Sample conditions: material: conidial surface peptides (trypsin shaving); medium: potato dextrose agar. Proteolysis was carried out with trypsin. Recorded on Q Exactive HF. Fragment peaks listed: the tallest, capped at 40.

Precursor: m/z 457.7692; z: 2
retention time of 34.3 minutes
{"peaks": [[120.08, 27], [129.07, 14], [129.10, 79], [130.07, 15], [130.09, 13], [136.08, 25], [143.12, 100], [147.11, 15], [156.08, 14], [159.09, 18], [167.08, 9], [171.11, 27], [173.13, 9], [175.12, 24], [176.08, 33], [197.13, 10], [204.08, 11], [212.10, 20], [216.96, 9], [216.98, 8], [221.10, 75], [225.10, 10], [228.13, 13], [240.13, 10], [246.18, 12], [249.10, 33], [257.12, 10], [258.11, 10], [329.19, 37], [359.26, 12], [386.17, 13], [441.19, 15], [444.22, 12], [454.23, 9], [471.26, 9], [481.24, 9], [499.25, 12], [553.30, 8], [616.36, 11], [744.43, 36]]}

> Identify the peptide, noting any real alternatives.
- AVGAGAELVK | 99%

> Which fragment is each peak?
* 147.11 = y1
* 246.18 = y2
* 359.26 = y3
* 616.36 = y6
* 744.43 = y8
* 171.11 = b2
* 228.13 = b3
* 129.10 = y1-H2O
* 130.09 = y1-NH3
* 143.12 = a2
* 257.12 = internal-GAGA
* 258.11 = internal-GAE

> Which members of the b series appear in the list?
b2 and b3.

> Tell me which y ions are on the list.
y1, y2, y3, y6 and y8.

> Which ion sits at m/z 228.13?
m/z 228.13: b3, the first 3 residues (AVG), charge 1+.